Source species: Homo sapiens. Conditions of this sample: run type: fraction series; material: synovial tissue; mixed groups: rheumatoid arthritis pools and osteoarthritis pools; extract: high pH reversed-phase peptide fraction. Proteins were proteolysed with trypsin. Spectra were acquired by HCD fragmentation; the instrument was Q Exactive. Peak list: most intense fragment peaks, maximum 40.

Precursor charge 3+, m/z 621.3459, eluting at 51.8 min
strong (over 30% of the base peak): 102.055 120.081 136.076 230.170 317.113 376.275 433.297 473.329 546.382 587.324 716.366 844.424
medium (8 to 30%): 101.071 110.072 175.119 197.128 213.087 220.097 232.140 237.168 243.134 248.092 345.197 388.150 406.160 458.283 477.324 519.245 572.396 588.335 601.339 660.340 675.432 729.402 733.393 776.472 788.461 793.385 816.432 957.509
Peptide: [+229.1629]-DLEEQIETELGK[+229.1629]
P(correct): 0.99
Chemical formula: C75[13C]8H138N16[15N]2O29 | Monoisotopic mass: 1861.0086 Da | Mass error: +3.9 ppm | Explained intensity: 53% | Cleavages seen: 10 of 11 | Species: Homo sapiens | Observed mass: 1861.016 Da | Order not fixed by the main ion series: T8-E9
Peak assignments:
  844.424 b5
  433.297 y2
  376.275 y1
  546.382 y3
  716.366 b4
  102.055 imm. E
  587.324 b3
  230.170 whole tag
  776.472 y5
  458.283 b2
  957.509 b6
  816.432 a5
  101.071 imm. Q
  243.134 internal-LE
  345.197 b1